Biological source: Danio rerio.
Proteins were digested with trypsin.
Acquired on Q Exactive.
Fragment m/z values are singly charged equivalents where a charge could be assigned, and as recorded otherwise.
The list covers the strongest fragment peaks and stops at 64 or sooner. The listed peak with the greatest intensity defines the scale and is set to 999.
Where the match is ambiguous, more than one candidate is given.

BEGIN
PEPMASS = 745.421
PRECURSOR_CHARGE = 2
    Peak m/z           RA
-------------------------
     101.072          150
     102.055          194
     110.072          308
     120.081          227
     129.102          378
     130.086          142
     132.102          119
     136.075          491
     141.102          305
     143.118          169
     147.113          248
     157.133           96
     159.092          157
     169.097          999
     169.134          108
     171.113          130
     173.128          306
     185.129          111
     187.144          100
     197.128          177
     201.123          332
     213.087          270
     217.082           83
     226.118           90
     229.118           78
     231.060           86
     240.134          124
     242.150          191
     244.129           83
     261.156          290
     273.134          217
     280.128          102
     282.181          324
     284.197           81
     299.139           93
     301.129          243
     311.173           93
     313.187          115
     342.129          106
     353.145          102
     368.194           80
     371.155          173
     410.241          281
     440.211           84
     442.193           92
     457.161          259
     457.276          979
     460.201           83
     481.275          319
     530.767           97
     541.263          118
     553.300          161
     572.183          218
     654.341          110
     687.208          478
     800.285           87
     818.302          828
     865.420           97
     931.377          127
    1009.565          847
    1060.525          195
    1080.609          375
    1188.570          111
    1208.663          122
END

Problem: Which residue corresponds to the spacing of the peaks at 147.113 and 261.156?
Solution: For a gap of 114.043, the match is asparagine (N), with residue mass 114.043.

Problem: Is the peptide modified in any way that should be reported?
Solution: No modifications to list.

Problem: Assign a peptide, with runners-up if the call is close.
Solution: PAIQAPEVNIPVNK
Confidence: 99%

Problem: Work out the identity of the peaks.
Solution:
* 169.10 = b2
* 457.28 = y4
* 1009.57 = y9
* 129.10 = y1-H2O
* 1080.61 = y10
* 282.18 = b3
* 481.28 = b5
* 141.10 = a2
* 261.16 = y2
* 410.24 = b4
* 147.11 = y1
* 102.06 = imm(E)
* 553.30 = int(PEVNI)
* 101.07 = imm(Q)
* 130.09 = y1-NH3
* 1208.66 = y11
* 313.19 = int(AIQ)
* 311.17 = int(PVN)
* 440.21 = int(PEVN)
* 244.13 = y2-NH3

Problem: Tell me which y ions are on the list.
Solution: y1, y2, y4, y9, y10 and y11.